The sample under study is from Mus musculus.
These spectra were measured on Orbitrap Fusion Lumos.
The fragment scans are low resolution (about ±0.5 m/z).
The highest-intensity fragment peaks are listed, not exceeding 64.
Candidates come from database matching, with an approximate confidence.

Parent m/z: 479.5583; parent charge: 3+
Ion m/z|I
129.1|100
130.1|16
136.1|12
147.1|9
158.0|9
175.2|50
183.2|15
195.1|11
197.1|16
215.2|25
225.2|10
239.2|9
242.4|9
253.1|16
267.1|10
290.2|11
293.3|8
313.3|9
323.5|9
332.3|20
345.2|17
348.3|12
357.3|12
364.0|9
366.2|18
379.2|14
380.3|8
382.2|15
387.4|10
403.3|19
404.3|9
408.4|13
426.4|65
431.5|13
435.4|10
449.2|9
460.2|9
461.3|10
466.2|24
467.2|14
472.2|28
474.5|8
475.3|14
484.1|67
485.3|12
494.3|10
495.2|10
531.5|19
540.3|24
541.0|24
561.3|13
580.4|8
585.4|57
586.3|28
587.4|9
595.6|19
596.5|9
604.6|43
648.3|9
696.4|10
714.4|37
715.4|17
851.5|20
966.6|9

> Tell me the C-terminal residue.
Arginine [R].

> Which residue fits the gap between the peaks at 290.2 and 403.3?
That is a gap of 113.1, so it matches leucine or isoleucine (L/I) (residue mass 113.1).

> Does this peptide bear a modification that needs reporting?
Modified: yes (phosphorylation on S8).

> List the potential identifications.
MKLDHELS(ph)LDR [0.99]

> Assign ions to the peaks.
y8-H3PO4^2+ = 484.1, y7-H3PO4^2+ = 426.4, y5-H3PO4 = 585.4, y1 = 175.2, y10-H3PO4^2+ = 604.6, y6-H3PO4 = 714.4, y5-H3PO4 isotope = 586.3, y4-H3PO4 = 472.2, y7-H3PO4 = 851.5, y3 = 403.3, y6-H3PO4 isotope = 715.4, a3 = 345.2, y7^2+ = 475.3, y2 = 290.2, b5^2+ = 313.3, y1-NH3 = 158.0, y5-H3PO4^2+ = 293.3

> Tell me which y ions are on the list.
y1, y2, y3 and y7.

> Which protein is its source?
DmX-like protein 2 (Dmxl2, Q8BPN8), residues 444 to 454.

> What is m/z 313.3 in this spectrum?
The peak at m/z 313.3 comes from b5^2+, that is, the first 5 residues (MKLDH), charge 2+.